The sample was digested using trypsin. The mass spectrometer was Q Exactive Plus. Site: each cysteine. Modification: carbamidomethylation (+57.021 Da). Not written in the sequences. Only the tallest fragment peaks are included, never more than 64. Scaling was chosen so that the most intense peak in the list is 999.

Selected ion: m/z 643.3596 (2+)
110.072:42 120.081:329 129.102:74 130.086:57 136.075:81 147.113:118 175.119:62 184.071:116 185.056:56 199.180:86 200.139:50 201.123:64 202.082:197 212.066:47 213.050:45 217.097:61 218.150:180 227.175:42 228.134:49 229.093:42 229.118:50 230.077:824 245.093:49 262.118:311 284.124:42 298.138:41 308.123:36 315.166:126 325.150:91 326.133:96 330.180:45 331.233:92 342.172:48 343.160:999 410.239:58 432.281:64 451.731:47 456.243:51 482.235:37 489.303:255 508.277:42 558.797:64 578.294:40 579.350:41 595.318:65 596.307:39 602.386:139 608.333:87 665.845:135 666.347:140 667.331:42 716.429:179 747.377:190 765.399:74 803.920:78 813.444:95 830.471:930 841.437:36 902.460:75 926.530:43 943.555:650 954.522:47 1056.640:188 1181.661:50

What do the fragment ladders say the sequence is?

The precursor is at m/z 643.3596, its charge is 2+, and its neutral mass is 1284.705 Da.

The y series goes from the C-terminus, and its starting value is water plus a proton (19.018):
y1 147.113: +128.095 = K
y2 218.150: +71.037 = A
y3 331.233: +113.083 = L/I
y4 432.281: +101.048 = T
y5 489.303: +57.022 = G
y6 602.386: +113.083 = L/I
y7 716.429: +114.043 = N
y8 830.471: +114.042 = N
y9 943.555: +113.084 = L/I
y10 1056.640: +113.085 = L/I
Mass difference, last y ion to MH+: 229.07 = a gap that fits D + N (order open)

The b series is read from the N-terminus and starts from a proton (1.007):
b2 230.077: +229.070 = a gap that fits D + N (order open)
b3 343.160: +113.083 = L/I
b4 456.243: +113.083 = L/I

Result: <229.070>LLNNLGTLAK, incomplete where a mass is shown. L = Leu or Ile.

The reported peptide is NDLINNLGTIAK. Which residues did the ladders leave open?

ND accounts for the 229.070 gap (calc. 229.070).
Total: 1284.704 Da calculated, 1284.705 Da from the precursor.

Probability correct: 99%
Fragment matches:
129.10 y1-H2O
130.09 y1-NH3
147.11 y1
199.18 int. LI-CO
200.14 y2-H2O
201.12 y2-NH3
202.08 a2
212.07 b2-H2O
213.05 b2-NH3
218.15 y2
227.18 int. LI
228.13 int. IN
229.09 int. NN
229.12 int. DL
230.08 b2
315.17 a3
325.15 b3-H2O
326.13 b3-NH3
331.23 y3
343.16 b3
432.28 y4
456.24 b4
489.30 y5
602.39 y6
716.43 y7
813.44 y8-NH3
830.47 y8
926.53 y9-NH3
943.56 y9
1056.64 y10